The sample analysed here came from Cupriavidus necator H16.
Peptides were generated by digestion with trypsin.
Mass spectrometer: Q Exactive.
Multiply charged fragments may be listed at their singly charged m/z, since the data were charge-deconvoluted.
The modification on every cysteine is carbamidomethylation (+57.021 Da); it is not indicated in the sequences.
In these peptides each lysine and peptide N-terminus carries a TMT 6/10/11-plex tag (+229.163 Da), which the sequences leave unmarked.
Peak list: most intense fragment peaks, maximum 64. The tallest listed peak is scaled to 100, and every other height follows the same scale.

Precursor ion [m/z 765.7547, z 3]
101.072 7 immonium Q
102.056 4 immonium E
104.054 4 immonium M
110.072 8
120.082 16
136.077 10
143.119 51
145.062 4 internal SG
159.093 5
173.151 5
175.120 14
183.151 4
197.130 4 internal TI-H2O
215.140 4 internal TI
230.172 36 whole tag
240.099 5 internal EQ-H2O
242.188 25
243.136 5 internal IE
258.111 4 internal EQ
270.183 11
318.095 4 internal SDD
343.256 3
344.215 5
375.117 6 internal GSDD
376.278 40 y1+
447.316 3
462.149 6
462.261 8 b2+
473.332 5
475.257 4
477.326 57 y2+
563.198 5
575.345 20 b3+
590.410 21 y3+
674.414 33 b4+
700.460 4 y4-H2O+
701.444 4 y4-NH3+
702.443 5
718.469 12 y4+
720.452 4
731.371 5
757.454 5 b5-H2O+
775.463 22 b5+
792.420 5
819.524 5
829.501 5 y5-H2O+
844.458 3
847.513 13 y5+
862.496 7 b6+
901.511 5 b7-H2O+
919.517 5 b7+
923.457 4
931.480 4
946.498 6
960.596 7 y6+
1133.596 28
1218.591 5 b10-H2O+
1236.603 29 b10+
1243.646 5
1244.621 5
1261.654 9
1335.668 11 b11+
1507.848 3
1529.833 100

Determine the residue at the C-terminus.
Lysine, written K.

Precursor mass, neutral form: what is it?
The expression (m/z − 1.00728) × 3 evaluates to 2294.242 Da.

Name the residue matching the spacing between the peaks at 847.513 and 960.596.
A difference of 113.083 is observed; it matches leucine or isoleucine (L/I), residue mass 113.084.

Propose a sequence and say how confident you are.
MTIVTSGSDDVIEQITK 99%